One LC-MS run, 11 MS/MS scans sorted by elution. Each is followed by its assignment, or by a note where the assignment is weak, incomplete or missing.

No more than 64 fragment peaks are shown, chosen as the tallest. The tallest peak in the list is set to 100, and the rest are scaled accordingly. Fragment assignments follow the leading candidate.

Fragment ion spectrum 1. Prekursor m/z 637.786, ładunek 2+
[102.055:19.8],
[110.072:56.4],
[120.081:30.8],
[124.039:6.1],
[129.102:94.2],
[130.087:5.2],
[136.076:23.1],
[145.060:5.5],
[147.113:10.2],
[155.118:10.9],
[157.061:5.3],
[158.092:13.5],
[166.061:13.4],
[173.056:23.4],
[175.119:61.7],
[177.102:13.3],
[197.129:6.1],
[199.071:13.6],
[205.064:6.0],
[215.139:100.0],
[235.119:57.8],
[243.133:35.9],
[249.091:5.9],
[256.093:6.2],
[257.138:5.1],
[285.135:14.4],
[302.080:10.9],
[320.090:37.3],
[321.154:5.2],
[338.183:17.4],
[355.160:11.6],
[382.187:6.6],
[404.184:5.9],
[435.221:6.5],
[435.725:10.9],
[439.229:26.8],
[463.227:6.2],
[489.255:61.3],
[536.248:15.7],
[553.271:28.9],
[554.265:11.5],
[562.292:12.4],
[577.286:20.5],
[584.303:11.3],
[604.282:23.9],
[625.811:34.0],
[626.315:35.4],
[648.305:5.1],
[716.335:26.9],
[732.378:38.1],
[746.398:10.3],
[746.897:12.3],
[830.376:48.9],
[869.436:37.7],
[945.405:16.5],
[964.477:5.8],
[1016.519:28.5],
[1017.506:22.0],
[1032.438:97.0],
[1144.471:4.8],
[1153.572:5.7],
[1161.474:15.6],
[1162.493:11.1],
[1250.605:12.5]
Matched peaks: 102.055 = imm E | 136.076 = imm Y | 158.092 = y1-NH3 | 175.119 = y1 | 215.139 = a2 | 243.133 = b2 | 321.154 = y2-NH3 | 338.183 = y2 | 439.229 = y3 | 536.248 = y4-NH3 | 553.271 = y4 | 716.335 = y5 | 830.376 = y6 | 945.405 = y7 | 1032.438 = y8 | 1161.474 = y9
ID: LESN(+0.98)NYNTYR
Assignment confidence: 99%
Lower-ranked matches: none close
Intensity explained: 38%; Organism: Homo sapiens; Neutral mass: 1273.557 Da

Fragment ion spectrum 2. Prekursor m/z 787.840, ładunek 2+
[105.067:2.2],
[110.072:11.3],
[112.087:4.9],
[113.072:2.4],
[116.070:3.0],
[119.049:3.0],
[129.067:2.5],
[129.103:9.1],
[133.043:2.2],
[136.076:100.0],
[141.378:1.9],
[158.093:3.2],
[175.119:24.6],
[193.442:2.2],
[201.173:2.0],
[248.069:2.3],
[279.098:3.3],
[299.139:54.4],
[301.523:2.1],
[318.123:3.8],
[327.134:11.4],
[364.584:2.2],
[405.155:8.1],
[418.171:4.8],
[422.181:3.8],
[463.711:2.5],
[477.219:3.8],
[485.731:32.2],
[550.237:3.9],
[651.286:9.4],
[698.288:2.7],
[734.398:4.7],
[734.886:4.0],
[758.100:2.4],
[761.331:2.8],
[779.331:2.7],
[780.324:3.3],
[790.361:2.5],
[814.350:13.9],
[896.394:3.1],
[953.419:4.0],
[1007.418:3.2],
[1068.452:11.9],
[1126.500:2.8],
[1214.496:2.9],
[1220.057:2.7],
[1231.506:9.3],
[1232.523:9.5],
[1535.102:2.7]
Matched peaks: 112.087 = imm R-NH3 | 133.043 = imm C(cam) | 136.076 = imm Y | 158.093 = y1-NH3 | 175.119 = y1 | 248.069 = SC(+57.02) internal | 279.098 = YD internal | 299.139 = a2 | 318.123 = y2-NH3 | 327.134 = b2 | 405.155 = y3-NH3 | 422.181 = y3 | 477.219 = y7-NH3^2 | 485.731 = y7^2 | 550.237 = y4 | 651.286 = y5 | 761.331 = b5 | 779.331 = p-NH3^2 | 814.350 = y6 | 953.419 = y7-NH3 | 1007.418 = b7-H2O | 1068.452 = y8-NH3 | 1231.506 = y9-NH3
ID: YYYDRYTQSC(+57.02)R
Assignment confidence: 99%
Lower-ranked matches: none close
Intensity explained: 77%; Organism: Homo sapiens; Neutral mass: 1573.665 Da

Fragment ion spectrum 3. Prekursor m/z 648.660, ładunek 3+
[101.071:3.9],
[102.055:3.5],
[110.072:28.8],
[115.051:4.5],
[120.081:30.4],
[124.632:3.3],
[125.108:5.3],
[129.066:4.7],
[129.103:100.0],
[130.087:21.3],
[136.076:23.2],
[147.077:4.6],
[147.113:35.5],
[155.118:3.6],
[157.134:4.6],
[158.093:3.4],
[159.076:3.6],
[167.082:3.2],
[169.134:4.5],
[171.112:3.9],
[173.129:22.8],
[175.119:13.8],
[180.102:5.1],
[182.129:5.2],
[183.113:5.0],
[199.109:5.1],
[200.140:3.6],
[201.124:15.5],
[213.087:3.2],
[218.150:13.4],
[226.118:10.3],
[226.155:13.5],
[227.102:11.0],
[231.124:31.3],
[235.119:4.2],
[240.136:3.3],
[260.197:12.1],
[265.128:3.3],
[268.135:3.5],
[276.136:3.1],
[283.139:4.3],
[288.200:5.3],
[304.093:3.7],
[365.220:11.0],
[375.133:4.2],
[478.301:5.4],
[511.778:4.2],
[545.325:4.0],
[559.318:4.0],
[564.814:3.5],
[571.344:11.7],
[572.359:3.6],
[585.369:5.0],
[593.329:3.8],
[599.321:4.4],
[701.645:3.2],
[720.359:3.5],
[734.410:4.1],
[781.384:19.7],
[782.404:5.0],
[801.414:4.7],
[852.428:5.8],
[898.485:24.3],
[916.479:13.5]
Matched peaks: 102.055 = imm E | 110.072 = imm H | 120.081 = imm F | 129.103 = y1-H2O | 130.087 = y1-NH3 | 147.113 = y1 | 173.129 = a2 | 183.113 = y3^2 | 200.140 = y2-H2O | 201.124 = b2 | 218.150 = y2 | 365.220 = y3 | 375.133 = AGMD internal | 478.301 = y4 | 545.325 = b5-H2O | 593.329 = y5 | 781.384 = y7 | 852.428 = y8
ID: LSPKHPESNTAGMDIFAK with an M+1 precursor
Assignment confidence: 80%
Lower-ranked matches: LSPKHPESN(+0.98)TAGMDIFAK 10%
Either deamidation, or the instrument picked a heavier isotope.
Organism: Homo sapiens; Neutral mass: 1942.958 Da (M+1 peak)

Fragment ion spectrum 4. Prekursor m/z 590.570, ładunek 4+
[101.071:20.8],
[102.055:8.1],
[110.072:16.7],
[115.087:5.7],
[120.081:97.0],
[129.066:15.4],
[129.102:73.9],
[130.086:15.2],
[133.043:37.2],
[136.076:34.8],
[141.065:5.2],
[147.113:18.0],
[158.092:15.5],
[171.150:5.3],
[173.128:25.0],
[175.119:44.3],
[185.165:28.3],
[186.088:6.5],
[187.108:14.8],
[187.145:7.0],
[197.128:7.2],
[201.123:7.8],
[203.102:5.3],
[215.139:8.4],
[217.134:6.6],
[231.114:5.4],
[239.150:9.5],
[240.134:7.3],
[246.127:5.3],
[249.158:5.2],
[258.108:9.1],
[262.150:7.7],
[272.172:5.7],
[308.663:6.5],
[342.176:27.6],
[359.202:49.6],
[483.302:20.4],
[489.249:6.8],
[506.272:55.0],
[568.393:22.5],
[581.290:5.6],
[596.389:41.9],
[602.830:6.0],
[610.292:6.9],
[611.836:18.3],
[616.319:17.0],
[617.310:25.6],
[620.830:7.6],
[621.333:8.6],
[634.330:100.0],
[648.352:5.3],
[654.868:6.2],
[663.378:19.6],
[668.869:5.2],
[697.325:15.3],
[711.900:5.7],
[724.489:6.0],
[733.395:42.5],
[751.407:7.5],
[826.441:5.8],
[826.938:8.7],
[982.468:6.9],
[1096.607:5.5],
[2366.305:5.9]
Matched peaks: 101.071 = imm Q | 102.055 = imm E | 120.081 = imm F | 133.043 = imm C(cam) | 158.092 = y1-NH3 | 173.128 = SL-CO internal | 175.119 = y1 | 201.123 = SL internal | 239.150 = b2-NH3 | 258.108 = QE internal | 262.150 = y2 | 308.663 = y5-H2O^2 | 342.176 = y3-NH3 | 359.202 = y3 | 483.302 = b4 | 489.249 = y4-NH3 | 506.272 = y4 | 568.393 = a5 | 596.389 = b5 | 611.836 = b11-H2O^2 | 616.319 = y5-H2O | 617.310 = y5-NH3 | 620.830 = b11^2 | 621.333 = b11^2 iso1 | 634.330 = y5 | 668.869 = b12-NH3^2 | 724.489 = b6 | 733.395 = y6 | 1096.607 = b9
ID: VRVQLKQEDGSLC(+57.02)LVQFPSR
Assignment confidence: 99%
Lower-ranked matches: none close
Intensity explained: 65%; Organism: Homo sapiens; Neutral mass: 2358.251 Da

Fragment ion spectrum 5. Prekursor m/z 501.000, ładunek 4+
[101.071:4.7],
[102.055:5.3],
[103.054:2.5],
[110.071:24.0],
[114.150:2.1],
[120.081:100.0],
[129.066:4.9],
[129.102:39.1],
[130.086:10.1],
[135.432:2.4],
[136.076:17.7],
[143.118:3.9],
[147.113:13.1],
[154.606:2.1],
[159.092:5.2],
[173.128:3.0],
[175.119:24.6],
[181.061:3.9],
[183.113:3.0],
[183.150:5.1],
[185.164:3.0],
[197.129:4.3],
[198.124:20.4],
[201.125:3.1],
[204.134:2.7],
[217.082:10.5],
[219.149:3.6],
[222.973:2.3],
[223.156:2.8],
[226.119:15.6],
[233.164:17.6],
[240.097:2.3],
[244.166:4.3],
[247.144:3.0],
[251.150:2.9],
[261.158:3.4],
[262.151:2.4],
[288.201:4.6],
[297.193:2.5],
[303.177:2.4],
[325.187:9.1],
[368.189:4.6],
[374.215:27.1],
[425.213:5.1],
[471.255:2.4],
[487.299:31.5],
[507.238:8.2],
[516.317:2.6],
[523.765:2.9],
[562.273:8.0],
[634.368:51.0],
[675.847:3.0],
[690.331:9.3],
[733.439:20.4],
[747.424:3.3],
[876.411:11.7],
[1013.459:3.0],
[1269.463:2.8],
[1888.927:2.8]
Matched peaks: 101.071 = imm Q | 102.055 = imm E | 110.071 = imm H | 120.081 = imm F | 136.076 = imm Y | 159.092 = imm W | 175.119 = y1 | 223.156 = LH-CO internal | 233.164 = a2 | 251.150 = LH internal | 261.158 = b2 | 262.151 = y2 | 425.213 = y3 | 507.238 = y7^2 | 562.273 = y4 | 690.331 = y5 | 876.411 = y6
ID: FIDEQQILHWQHYSR with an M+1 precursor
Assignment confidence: 90%
Lower-ranked matches: none close
Intensity explained: 42%; Organism: Homo sapiens; Neutral mass: 1999.971 Da (M+1 peak)

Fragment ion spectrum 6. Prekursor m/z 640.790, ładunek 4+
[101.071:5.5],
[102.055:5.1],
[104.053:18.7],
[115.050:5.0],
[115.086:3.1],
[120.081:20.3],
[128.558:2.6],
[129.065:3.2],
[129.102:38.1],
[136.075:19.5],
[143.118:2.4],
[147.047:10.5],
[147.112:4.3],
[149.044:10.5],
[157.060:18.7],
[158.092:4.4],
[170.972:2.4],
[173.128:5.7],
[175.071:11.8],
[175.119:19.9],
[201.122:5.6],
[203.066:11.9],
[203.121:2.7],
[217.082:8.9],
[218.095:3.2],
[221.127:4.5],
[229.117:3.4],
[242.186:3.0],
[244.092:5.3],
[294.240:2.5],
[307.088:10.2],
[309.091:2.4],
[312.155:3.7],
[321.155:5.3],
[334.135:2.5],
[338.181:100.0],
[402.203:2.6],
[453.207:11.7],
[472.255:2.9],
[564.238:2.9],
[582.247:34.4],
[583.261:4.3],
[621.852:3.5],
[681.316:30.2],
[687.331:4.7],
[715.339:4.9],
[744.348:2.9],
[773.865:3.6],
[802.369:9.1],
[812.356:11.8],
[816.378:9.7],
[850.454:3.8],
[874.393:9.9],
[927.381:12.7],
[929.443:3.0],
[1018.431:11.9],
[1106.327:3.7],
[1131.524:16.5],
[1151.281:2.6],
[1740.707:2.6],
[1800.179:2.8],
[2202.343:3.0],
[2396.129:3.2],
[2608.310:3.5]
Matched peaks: 101.071 = imm Q | 102.055 = imm E | 104.053 = imm M | 136.075 = imm Y | 158.092 = y1-NH3 | 175.071 = a2 | 175.119 = y1 | 201.122 = LD-CO internal | 203.066 = b2 | 217.082 = SE internal | 229.117 = LD internal | 242.186 = LK internal | 244.092 = DQ internal | 321.155 = y2-NH3 | 338.181 = y2 | 453.207 = y3 | 564.238 = y4-H2O | 582.247 = y4 | 583.261 = b15^3 | 681.316 = y5 | 687.331 = b6 | 744.348 = b13-NH3^2 | 802.369 = b7 | 812.356 = y6 | 874.393 = b15^2 | 927.381 = y7 | 1018.431 = b9 | 1131.524 = b10
ID: SDQSRLDSELKNMQDMVEDYR with an M+1 precursor
Assignment confidence: 80%
Lower-ranked matches: SDQSRLDSELKN(+0.98)MQDMVEDYR 5%
Either deamidation, or the instrument picked a heavier isotope.
Organism: Homo sapiens; Neutral mass: 2559.131 Da (M+1 peak)

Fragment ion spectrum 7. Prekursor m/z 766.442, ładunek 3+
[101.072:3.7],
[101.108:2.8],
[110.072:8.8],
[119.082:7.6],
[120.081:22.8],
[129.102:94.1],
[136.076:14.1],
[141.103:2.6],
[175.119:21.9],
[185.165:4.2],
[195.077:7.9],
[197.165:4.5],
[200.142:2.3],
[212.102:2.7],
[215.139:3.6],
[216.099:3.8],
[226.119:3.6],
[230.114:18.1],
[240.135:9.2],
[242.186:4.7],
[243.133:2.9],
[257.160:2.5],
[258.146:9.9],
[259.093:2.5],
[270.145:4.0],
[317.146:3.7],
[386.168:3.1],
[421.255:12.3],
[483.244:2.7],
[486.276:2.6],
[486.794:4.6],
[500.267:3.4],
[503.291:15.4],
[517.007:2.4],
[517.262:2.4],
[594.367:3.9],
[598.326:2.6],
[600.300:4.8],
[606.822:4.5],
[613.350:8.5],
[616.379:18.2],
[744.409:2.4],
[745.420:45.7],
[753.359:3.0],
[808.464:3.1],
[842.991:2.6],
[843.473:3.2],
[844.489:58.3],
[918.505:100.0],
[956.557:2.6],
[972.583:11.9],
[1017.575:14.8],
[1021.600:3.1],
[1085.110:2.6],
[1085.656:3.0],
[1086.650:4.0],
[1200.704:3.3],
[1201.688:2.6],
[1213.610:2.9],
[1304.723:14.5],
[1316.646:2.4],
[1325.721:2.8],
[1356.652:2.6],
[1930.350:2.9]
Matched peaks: 101.072 = imm Q | 101.108 = a1 | 175.119 = y1 | 240.135 = b2-H2O | 258.146 = b2 | 483.244 = b4-NH3 | 486.276 = y4-NH3 | 486.794 = y8^2 | 500.267 = b4 | 503.291 = y4 | 598.326 = b10-NH3^2 | 606.822 = b10^2 | 613.350 = b5 | 616.379 = y5 | 745.420 = y6 | 842.991 = y14^2 | 844.489 = y7 | 972.583 = y8 | 1085.110 = y18^2 | 1085.656 = y9 | 1200.704 = y10 | 1325.721 = b11
ID: KEELLKQLDDLKVELSQLR
Assignment confidence: 99%
Lower-ranked matches: none close
Intensity explained: 37%; Organism: Homo sapiens; Neutral mass: 2296.304 Da

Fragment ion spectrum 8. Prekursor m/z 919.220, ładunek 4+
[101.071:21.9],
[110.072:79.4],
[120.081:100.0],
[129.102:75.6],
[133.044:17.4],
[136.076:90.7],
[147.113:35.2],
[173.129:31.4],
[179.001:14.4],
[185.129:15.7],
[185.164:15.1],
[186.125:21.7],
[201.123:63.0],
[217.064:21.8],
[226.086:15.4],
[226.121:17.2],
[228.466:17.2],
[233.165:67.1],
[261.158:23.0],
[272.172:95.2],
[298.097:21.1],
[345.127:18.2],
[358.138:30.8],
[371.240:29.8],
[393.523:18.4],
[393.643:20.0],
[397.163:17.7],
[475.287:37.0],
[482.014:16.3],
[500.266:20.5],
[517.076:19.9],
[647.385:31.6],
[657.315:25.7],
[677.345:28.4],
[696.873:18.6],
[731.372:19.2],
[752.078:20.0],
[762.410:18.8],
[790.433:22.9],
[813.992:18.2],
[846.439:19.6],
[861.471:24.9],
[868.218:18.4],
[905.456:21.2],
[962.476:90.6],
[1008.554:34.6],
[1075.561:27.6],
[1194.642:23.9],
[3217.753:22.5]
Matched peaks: 101.071 = imm Q | 110.072 = imm H | 120.081 = imm F | 129.102 = y1-H2O | 133.044 = imm C(cam) | 136.076 = imm Y | 147.113 = y1 | 173.129 = LS-CO internal | 185.129 = LA internal | 201.123 = LS internal | 233.165 = a2 | 261.158 = b2 | 298.097 = C(+57.02)H internal | 397.163 = C(+57.02)HV internal | 475.287 = y4 | 657.315 = b5 | 677.345 = y6 | 790.433 = y7 | 905.456 = y8 | 962.476 = y9 | 1075.561 = y10
ID: FIC(+57.02)HVVGITYQHIDRWLLAEM(+15.99)LGDLSDSQLK
Assignment confidence: 90%
Lower-ranked matches: none close
Intensity explained: 58%; Organism: Homo sapiens; Neutral mass: 3672.851 Da

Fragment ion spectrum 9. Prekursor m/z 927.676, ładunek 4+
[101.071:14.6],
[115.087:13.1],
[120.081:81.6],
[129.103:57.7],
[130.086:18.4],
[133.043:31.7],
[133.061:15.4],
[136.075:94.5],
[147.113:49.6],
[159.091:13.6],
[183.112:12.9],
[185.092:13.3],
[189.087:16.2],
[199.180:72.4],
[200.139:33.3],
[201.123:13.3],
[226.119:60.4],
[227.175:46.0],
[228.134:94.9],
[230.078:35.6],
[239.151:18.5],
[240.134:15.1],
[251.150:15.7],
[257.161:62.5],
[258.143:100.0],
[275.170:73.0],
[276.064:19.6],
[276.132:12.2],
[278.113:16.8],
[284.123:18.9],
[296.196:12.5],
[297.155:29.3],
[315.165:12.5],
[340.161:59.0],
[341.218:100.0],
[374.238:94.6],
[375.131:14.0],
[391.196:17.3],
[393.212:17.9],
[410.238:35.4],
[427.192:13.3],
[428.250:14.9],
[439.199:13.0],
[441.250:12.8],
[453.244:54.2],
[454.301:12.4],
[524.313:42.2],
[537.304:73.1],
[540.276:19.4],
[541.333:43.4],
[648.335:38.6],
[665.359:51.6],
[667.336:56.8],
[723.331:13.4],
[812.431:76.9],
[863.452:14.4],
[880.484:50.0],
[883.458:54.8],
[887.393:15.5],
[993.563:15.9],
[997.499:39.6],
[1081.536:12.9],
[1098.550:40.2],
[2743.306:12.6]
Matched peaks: 101.071 = imm Q | 120.081 = imm F | 129.103 = y1-H2O | 130.086 = y1-NH3 | 133.043 = imm C(cam) | 136.075 = imm Y | 147.113 = y1 | 183.112 = LS-H2O internal | 185.092 = SP internal | 199.180 = a2 | 200.139 = LN-CO internal | 201.123 = LS internal | 226.119 = PQ internal | 227.175 = b2 | 228.134 = LN internal | 230.078 = ND internal | 257.161 = y2-H2O | 258.143 = y2-NH3 | 275.170 = y2 | 276.064 = DC(+57.02) internal | 276.132 = FQ internal | 278.113 = GGY internal | 297.155 = NLS-H2O internal | 315.165 = NLS internal | 340.161 = PQN internal | 341.218 = b3 | 374.238 = y3 | 375.131 = VDC(+57.02) internal | 391.196 = QYV internal | 427.192 = SPQN internal | 428.250 = LNLS internal | 439.199 = FQY internal | 453.244 = PQNL internal | 454.301 = b4 | 524.313 = b5-NH3 | 537.304 = y4 | 541.333 = b5 | 648.335 = y5-NH3 | 665.359 = y5 | 667.336 = PQNLVD internal | 812.431 = y6 | 863.452 = b8-NH3 | 880.484 = b8 | 883.458 = y7 | 993.563 = b9 | 997.499 = y8 | 1081.536 = y9-NH3 | 1098.550 = y9
ID: LLNLSPQNLVDC(+57.02)VSENDGC(+57.02)GGGYM(+15.99)TNAFQYVQK
Assignment confidence: 90%
Lower-ranked matches: none close
Intensity explained: 89%; Organism: Homo sapiens; Neutral mass: 3706.675 Da

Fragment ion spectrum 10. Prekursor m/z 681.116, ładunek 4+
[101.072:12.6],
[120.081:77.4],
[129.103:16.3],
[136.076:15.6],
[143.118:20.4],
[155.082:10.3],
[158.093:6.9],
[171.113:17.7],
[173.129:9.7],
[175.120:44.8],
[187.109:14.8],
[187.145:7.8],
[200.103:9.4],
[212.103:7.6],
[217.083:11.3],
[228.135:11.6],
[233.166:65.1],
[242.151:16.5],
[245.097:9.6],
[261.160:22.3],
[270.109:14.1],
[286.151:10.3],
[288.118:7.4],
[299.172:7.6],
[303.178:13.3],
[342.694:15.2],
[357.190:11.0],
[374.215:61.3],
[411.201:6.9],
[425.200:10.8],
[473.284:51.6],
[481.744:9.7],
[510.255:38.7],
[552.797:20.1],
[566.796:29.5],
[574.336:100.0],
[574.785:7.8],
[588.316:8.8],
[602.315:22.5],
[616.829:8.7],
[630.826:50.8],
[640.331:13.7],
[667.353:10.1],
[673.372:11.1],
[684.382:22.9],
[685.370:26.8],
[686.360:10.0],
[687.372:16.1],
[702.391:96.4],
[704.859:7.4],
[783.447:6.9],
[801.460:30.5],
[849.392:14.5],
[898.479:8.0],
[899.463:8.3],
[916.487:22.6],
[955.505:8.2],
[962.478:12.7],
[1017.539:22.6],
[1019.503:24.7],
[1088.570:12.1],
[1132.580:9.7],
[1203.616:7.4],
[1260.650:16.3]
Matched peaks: 101.072 = imm Q | 120.081 = imm F | 136.076 = imm Y | 143.118 = IG-CO internal | 158.093 = y1-NH3 | 171.113 = IG internal | 175.120 = y1 | 200.103 = AQ internal | 217.083 = TD internal | 228.135 = VQ internal | 233.166 = a2 | 242.151 = GLA internal | 245.097 = PM(+15.99) internal | 261.160 = b2 | 270.109 = ATD-H2O internal | 286.151 = y2-NH3 | 288.118 = ATD internal | 299.172 = VAQ internal | 303.178 = y2 | 342.694 = y6-H2O^2 | 357.190 = y3-NH3 | 374.215 = y3 | 473.284 = y4 | 574.336 = y5 | 640.331 = b11^2 | 684.382 = y6-H2O | 685.370 = y6-NH3 | 702.391 = y6 | 783.447 = y7-H2O | 801.460 = y7 | 898.479 = y8-H2O | 899.463 = y8-NH3 | 916.487 = y8 | 1017.539 = y9 | 1088.570 = y10
ID: IFPM(+15.99)GDRLYIGLAGLATDVQTVAQR
Assignment confidence: 99%
Lower-ranked matches: none close
Intensity explained: 68%; Organism: Homo sapiens; Neutral mass: 2720.435 Da

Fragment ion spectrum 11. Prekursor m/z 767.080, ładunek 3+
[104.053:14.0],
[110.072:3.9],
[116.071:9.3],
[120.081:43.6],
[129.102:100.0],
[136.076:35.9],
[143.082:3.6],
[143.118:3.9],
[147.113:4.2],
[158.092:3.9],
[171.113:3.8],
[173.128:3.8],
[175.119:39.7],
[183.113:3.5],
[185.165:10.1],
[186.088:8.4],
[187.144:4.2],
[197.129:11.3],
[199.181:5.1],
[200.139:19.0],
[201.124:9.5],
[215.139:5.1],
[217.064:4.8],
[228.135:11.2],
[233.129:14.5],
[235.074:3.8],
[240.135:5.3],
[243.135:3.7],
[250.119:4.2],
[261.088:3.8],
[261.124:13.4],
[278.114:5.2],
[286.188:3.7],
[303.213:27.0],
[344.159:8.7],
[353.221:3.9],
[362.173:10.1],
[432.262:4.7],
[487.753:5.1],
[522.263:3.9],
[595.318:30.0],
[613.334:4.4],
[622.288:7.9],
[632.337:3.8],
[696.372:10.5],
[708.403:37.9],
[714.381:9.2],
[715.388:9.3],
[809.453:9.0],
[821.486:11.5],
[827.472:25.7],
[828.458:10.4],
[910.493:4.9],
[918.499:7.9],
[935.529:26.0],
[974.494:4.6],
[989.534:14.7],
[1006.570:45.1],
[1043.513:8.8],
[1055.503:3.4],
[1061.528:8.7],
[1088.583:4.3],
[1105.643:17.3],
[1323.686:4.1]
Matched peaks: 104.053 = imm M | 136.076 = imm Y | 143.118 = VA-CO internal | 158.092 = y1-NH3 | 171.113 = VA internal | 175.119 = y1 | 186.088 = AN internal | 200.139 = NL-CO internal | 215.139 = a2 | 228.135 = NL internal | 233.129 = PY-CO internal | 243.135 = b2 | 261.124 = PY internal | 286.188 = y2-NH3 | 303.213 = y2 | 344.159 = PYT-H2O internal | 353.221 = b3-H2O | 362.173 = PYT internal | 432.262 = y3 | 595.318 = y4 | 613.334 = b5-H2O | 708.403 = y5 | 714.381 = b6-H2O | 821.486 = y6 | 827.472 = b7-H2O | 828.458 = b7-NH3 | 918.499 = y7-NH3 | 935.529 = y7 | 989.534 = y8-NH3 | 1006.570 = y8 | 1105.643 = y9
ID: Q(+0.98)IKPYTLMSMVANLLYEKR
Assignment confidence: 99%
Lower-ranked matches: none close
Intensity explained: 59%; Organism: Homo sapiens; Neutral mass: 2298.218 Da

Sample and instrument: The sample under study is from Homo sapiens. Proteome profiling of primary human dermal fibroblasts and endothelial cells stimulated with interleukin 1-beta, fractionated into secreted, cytoplasmic and nuclear proteins, to define cell type-specific inflammatory signatures. This dataset holds the nuclear protein fraction of stimulated fibroblasts only. Conditions of this sample: material: fibroblast cells; treatment: interleukin 1-beta; extract: nuclear protein fraction; method: data-dependent LC-MS/MS, Q Exactive, label-free. Digestion of the proteins employed trypsin. MS2 fragmentation method: HCD.